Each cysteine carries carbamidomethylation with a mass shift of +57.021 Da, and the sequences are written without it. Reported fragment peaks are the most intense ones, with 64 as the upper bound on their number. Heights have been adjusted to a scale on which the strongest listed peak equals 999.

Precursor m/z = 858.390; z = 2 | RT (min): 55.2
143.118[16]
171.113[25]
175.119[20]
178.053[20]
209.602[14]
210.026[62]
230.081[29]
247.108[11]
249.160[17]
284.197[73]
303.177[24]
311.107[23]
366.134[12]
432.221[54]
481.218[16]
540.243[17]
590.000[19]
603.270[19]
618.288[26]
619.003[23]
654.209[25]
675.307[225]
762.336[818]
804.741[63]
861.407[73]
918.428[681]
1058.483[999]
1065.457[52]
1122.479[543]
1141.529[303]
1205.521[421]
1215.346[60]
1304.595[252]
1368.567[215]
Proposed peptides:
1. GILYM(+15.99)GM(+15.99)GVSGGEEGAR (firm, 99%)
Formula: C70H114N20O26S2 | Calculated monoisotopic mass: 1714.7655 Da | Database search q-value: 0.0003 | Stretches of unproven order: G1-I2, Y4-M5, G12-E13, G15-A16
Annotated peaks: a2 (143.118), b2 (171.113), y1 (175.119), b3 (284.197), y3 (303.177), int(YM(+15.99)) (311.107), y4 (432.221), y6 (618.288), y7 (675.307), y8 (762.336), y9 (861.407), y10 (918.428), y12-CH4SO (1058.483), y11 (1065.457), y12 (1122.479), y13-CH4SO (1205.521)

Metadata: The sample was obtained from Chlamydomonas reinhardtii. Conditions of this sample: material: isolated lipid droplets; treatment: nitrogen starvation; genotype: abhd1-1 knockout. Proteins were digested with trypsin. The measurements were made on Q Exactive HF.